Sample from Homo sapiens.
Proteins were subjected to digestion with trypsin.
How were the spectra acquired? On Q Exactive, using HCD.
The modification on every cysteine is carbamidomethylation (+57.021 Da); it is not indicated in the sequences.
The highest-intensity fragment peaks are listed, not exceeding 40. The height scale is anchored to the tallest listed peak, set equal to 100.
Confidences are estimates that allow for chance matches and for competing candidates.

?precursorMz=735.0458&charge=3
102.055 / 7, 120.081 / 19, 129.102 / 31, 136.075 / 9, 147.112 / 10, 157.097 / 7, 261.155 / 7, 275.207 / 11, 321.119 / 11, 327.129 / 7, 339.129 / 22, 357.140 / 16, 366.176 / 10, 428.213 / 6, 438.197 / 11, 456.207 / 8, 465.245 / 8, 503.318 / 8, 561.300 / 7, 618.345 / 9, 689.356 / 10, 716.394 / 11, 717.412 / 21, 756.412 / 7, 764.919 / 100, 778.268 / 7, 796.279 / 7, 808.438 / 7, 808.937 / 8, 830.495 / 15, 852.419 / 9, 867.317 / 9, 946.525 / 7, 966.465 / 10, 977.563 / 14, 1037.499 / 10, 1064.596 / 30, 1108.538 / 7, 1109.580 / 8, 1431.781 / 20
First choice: EGSTVNSPPGNVSFIVDEVKK
Estimated probability: 0.99
Monoisotopic mass: 2202.1168 Da | Precursor error: -0.6 ppm | Bonds covered: 11 of 20 | Protein match: Cardiomyopathy-associated protein 5 (CMYA5, Q8N3K9) | Protein's organism: Homo sapiens | Precursor neutral mass: 2202.116 Da | Order not shown by the fragments: E1-N6, P9-V12, E18-V19
Fragment annotation: {"147.11": "y1", "275.21": "y2", "503.32": "y4", "618.35": "y5", "717.41": "y6", "830.50": "y7", "977.56": "y8", "1064.60": "y9", "1431.78": "y13", "716.39": "y13(2+)", "764.92": "y14(2+)", "808.44": "y15(2+)", "129.10": "y1-H2O", "756.41": "y14-NH3(2+)", "357.14": "b4-H2O", "456.21": "b5-H2O", "102.06": "a1", "366.18": "internal PPGN", "465.25": "internal PPGNV", "120.08": "imm(F)", "808.94": "y15(2+) 13C"}